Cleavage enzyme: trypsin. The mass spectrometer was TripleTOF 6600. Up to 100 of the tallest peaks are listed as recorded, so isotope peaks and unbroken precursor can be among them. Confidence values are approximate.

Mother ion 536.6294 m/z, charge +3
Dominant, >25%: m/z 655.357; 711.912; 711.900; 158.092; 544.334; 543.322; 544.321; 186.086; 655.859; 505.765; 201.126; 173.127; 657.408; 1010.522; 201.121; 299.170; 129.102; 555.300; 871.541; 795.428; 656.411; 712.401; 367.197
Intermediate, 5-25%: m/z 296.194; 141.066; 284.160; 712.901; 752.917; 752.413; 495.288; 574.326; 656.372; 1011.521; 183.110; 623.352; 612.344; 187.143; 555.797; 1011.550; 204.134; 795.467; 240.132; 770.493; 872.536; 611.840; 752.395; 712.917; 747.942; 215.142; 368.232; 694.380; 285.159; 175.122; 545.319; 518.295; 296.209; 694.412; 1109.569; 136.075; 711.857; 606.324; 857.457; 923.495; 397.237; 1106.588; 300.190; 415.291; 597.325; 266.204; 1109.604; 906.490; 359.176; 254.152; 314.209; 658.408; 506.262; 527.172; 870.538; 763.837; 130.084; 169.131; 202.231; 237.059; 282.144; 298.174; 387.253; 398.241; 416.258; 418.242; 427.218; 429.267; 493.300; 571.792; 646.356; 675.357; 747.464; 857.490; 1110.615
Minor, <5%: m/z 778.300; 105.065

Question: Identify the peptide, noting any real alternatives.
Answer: NALSLVSQTAQKYGK
Conf.: near certain, 99%

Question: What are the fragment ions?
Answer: 129.102 = y1-H2O | 130.084 = y1-NH3 | 136.075 = imm(Y) | 158.092 = a2 | 186.086 = b2 | 204.134 = y2 | 282.144 = b3-NH3 | 296.194 = int(LSL-H2O) | 299.170 = b3 | 300.190 = int(SLV) | 314.209 = int(LSL) | 367.197 = y3 | 495.288 = y4 | 505.765 = y9(2+) | 506.262 = y9(2+)+i | 555.300 = y10(2+) | 555.797 = y10(2+)+i | 606.324 = y5-NH3 | 611.840 = y11(2+) | 612.344 = b12-H2O(2+) | 623.352 = y5 | 646.356 = y12-H2O(2+) | 655.357 = y12(2+) | 655.859 = y12(2+)+i | 694.380 = y6 | 711.900 = y13(2+) | 712.401 = y13(2+)+i | 712.901 = y13(2+)+2i | 795.428 = y7 | 923.495 = y8 | 1010.522 = y9 | 1011.521 = y9+i | 1109.604 = y10 | 1110.615 = y10+i

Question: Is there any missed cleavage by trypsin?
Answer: The missed-cleavage count is 1, with no cut after K12.